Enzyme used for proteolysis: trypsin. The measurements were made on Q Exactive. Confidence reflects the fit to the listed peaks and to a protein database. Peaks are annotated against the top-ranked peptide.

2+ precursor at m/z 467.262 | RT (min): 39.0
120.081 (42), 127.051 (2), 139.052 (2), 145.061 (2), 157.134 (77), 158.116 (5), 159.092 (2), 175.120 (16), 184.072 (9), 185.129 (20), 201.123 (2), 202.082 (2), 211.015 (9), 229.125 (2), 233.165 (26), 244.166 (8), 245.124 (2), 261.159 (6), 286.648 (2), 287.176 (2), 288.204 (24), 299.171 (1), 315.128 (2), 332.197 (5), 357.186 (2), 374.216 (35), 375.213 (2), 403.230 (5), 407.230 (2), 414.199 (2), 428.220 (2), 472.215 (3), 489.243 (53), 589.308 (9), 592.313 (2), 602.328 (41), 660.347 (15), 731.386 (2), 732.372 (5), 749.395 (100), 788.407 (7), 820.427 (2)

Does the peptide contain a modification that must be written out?
No, there is none to report.

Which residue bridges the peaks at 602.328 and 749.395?
The observed gap, 147.067, agrees with the residue mass of phenylalanine (F), 147.068.

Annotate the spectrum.
y1 +R (175.120), y3 +QA (374.216), y4 +D (489.243), y4²⁺ (245.124), y5 +I (602.328), y6 +F (749.395), b2 +AI (185.129), b3 +F (332.197), y3-NH3 (357.186), y4-NH3 (472.215), y6-H2O (731.386), y6-NH3 (732.372), a2 (157.134), int. IF-CO (233.165), int. IF (261.159), int. DQA (315.128), immonium F (120.081)

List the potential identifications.
AIFIDQAR
Confidence: confident
Further peaks fit a co-eluting peptide: GSGAAWDLR, 2+, precursor 466.73. Ions: b2 (145.061), b3 (202.082), y2 (288.204), y3 (403.230), y4 (589.308), y5 (660.347), y7 (788.407)